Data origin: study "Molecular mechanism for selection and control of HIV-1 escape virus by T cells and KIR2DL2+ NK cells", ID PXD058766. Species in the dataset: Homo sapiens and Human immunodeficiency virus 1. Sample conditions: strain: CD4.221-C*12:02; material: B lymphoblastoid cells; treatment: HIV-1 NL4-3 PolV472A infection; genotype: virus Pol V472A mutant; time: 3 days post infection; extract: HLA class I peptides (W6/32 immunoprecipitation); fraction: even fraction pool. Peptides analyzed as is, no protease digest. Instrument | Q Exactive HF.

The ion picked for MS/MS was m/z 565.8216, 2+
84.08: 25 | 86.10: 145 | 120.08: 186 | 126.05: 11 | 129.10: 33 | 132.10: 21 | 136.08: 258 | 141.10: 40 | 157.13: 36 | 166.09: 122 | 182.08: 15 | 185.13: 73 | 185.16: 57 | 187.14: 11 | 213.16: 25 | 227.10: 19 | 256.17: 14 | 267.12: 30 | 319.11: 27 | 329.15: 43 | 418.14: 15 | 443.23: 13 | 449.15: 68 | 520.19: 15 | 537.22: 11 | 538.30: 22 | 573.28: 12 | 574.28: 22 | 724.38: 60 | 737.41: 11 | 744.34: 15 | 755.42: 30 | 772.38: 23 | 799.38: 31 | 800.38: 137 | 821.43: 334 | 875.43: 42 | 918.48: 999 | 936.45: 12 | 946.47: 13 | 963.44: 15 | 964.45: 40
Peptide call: LVPPWTRVY
Confidence: 0.99
Close rivals: none close
Mods: none | Explained intensity: 61% | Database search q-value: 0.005 | Taxon: Homo sapiens | Observed mass: 1129.629 Da | Residues whose order the peaks leave open: L1-V2, T6-V8
Fragment annotation:
86.10,imm(L/I)
136.08,imm(Y)
182.08,y1
185.16,a2
213.16,b2
538.30,y4
724.38,y5
737.41,PPWTRV internal
821.43,y6
918.48,y7